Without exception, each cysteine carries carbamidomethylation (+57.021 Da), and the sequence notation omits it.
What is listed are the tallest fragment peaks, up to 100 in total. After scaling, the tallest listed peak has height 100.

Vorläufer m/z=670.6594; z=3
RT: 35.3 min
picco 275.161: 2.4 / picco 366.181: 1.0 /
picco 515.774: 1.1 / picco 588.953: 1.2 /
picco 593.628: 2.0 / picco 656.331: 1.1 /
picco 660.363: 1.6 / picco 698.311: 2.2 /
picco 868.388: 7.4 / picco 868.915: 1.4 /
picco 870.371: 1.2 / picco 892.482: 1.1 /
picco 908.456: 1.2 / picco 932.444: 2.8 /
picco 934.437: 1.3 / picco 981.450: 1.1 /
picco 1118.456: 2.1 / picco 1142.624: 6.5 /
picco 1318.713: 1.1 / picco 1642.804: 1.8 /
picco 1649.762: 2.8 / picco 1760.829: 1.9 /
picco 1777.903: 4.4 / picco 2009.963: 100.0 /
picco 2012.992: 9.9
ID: TMKDYNDIHFELIDQK 90%
Calculated monoisotopic mass: 2008.9564 Da
Bond coverage: 7 of 15
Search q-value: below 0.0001
Neutral mass: 2008.956 Da
Order not shown by the fragments: T1-M2, D4-D7, F10-D14
Peak assignments:
- b14++, 868.388
- y7, 892.482
- b15++, 932.444
- b8, 981.450
- y9, 1142.624
- y13, 1649.762
- y14-NH3, 1760.829
- y14, 1777.903
- prec, 2009.963

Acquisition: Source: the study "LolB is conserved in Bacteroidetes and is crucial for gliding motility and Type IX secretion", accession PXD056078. The sample was sourced from Flavobacterium johnsoniae. Digested with trypsin. Source instrument: timsTOF Pro.